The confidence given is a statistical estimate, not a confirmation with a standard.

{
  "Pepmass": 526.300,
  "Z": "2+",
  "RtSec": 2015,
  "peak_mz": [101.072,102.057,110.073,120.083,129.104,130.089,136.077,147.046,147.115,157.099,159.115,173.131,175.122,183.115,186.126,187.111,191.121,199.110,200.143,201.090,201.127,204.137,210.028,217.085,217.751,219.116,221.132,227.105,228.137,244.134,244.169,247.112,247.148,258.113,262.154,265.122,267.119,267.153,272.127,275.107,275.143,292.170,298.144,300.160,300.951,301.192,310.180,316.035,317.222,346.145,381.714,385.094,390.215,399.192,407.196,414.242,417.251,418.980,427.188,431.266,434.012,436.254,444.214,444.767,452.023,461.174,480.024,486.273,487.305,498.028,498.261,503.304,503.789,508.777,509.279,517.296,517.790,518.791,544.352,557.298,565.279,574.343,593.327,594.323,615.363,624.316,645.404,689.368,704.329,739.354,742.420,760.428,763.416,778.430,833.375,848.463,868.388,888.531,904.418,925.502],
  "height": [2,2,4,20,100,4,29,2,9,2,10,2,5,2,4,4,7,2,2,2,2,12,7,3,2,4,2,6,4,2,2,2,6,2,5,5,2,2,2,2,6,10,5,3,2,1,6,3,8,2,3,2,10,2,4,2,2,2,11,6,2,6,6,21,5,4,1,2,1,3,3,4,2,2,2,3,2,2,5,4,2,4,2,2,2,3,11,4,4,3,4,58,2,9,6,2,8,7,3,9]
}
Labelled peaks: {"y1 +K": 147.115, "y2 +G": 204.137, "y3 +L": 317.222, "y4 +N": 431.266, "y5 +L": 544.352, "y6 +T": 645.404, "y7 +D": 760.428, "y8 +K": 888.531, "y8^2+": 444.767, "b2 +YK": 292.170, "b3 +D": 407.196, "b7": 848.463, "y1-H2O": 129.104, "y1-NH3": 130.089, "y2-H2O": 186.126, "y2-NH3": 187.111, "y4-NH3": 414.242, "y7-H2O": 742.420, "y8-NH3^2+": 436.254, "b2-NH3": 275.143, "prec-H2O^2+": 517.296, "prec-NH3^2+": 517.790, "int. DTLN": 444.214, "imm. Y": 136.077}
Peptide call: YKDTLNLGK, probability 99%
Theoretical neutral mass: 1050.5710 Da
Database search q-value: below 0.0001
Observed mass: 1050.585 Da
Stretches of unproven order: none
Likely interfering peptide: EYADAIGASR (2+, m/z 526.76): y1 175.122, y2 262.154, y4 390.215, y5 503.304, y6 574.343, y7 689.368

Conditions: Recorded for this sample: material: bacterial cells; medium: meat simulation medium; time: exponential growth phase. Digestion enzyme: trypsin. Fragmentation: HCD; instrument: Q Exactive HF-X.